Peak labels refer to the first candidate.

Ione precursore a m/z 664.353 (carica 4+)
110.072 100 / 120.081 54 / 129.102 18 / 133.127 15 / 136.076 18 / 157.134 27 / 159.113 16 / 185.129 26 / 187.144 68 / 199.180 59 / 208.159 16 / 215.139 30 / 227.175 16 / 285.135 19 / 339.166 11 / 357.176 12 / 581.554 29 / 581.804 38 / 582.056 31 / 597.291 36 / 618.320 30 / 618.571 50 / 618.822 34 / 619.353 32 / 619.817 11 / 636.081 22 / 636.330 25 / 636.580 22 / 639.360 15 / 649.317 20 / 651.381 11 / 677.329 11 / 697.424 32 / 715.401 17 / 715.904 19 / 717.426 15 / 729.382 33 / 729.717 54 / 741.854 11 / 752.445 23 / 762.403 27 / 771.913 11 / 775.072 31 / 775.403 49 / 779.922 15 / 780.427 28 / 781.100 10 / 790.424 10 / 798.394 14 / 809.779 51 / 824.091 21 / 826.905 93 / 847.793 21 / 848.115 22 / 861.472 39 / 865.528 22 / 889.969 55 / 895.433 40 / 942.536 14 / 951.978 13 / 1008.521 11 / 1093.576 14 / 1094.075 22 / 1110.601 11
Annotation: y5 (619.35) | y10++ (619.82) | y11++ (677.33) | y12++ (741.85) | y13++ (798.39) | y14++ (826.91) | y15++ (895.43) | y15+++ (597.29) | y16++ (951.98) | y17++ (1008.52) | y19++ (1093.58) | y19+++ (729.38) | y20+++ (775.07) | y20++++ (581.55) | y21+++ (824.09) | y21++++ (618.32) | y22++++ (636.08) | b2 (185.13) | b6 (639.36) | b7 (752.45) | b8 (865.53) | a2 (157.13) | imm H (110.07) | imm F (120.08) | imm Y (136.08) | y20++++ isotope (581.80) | y20++++ 2nd isotope (582.06) | y21++++ isotope (618.57) | y21++++ 2nd isotope (618.82) | y22++++ isotope (636.33) | y22++++ 2nd isotope (636.58) | y19+++ isotope (729.72) | y20+++ isotope (775.40) | y19++ isotope (1094.08)
Best match: LAFHGILLHGLEDRNYADSFLPR [firm]
PTMs: none | Chemical formula: C122H184N34O33 | Protein match: Selenocysteine-specific elongation factor (EEFSEC, P57772) | Measured neutral mass: 2653.383 Da

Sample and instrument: Species sampled: Homo sapiens. Sample conditions: extract: whole proteome; method: triplex SILAC (light/medium/heavy), basic reversed-phase fractionation, Q Exactive; silac mix: light DMSO, medium lenalidomide 1 uM, heavy lenalidomide 10 uM; fraction: 07. The sample was digested using trypsin. Fragmentation mode: HCD.